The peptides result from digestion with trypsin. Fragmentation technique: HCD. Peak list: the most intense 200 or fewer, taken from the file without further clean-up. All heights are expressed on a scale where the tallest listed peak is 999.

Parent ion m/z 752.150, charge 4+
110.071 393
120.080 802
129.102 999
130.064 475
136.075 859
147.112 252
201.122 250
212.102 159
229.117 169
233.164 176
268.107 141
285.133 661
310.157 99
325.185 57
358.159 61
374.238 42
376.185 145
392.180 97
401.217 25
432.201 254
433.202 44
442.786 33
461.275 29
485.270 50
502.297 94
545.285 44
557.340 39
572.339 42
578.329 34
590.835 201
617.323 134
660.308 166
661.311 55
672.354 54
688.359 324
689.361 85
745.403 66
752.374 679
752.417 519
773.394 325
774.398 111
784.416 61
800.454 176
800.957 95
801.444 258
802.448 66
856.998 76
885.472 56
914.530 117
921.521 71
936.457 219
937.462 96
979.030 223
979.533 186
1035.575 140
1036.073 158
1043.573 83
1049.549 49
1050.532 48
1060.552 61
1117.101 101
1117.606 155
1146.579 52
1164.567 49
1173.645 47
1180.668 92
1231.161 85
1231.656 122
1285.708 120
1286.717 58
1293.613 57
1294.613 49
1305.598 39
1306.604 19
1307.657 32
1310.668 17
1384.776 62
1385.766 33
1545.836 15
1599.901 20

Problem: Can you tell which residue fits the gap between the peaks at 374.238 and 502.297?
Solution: Gap: 128.059 | Match: glutamine (Q) | Residue mass: 128.059

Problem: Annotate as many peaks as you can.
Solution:
147.112,y1
374.238,y3
502.297,y4
617.323,y5
688.359,y6
801.444,y7
914.530,y8
1043.573,y9
1285.708,y12
1384.776,y13
1599.901,y15
800.454,y15 2+
856.998,y16 2+
921.521,y17 2+
979.030,y18 2+
1035.575,y19 2+
1117.101,y20 2+
1173.645,y21 2+
1231.161,y22 2+
285.133,b2
432.201,b3
545.285,b4
660.308,b5
773.394,b6
936.457,b7
1049.549,b8
1164.567,b9
1293.613,b10
129.102,y1-H2O
485.270,y4-NH3
784.416,y7-NH3
745.403,a6
201.122,internal LS
229.117,internal ID
358.159,internal LDE
376.185,internal FID
392.180,internal DIY
110.071,imm(H)
120.080,imm(F)
136.075,imm(Y)
433.202,b3 isotope
661.311,b5 isotope
689.361,y6 isotope
774.398,b6 isotope
800.957,y15 2+ isotope
802.448,y7 isotope
937.462,b7 isotope
979.533,y18 2+ isotope
1036.073,y19 2+ isotope
1117.606,y20 2+ isotope
1231.656,y22 2+ isotope
1286.717,y12 isotope
1294.613,b10 isotope

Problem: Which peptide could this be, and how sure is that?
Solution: FHFIDIYLDELSKVGGKELLADQNLK
Assignment confidence: secure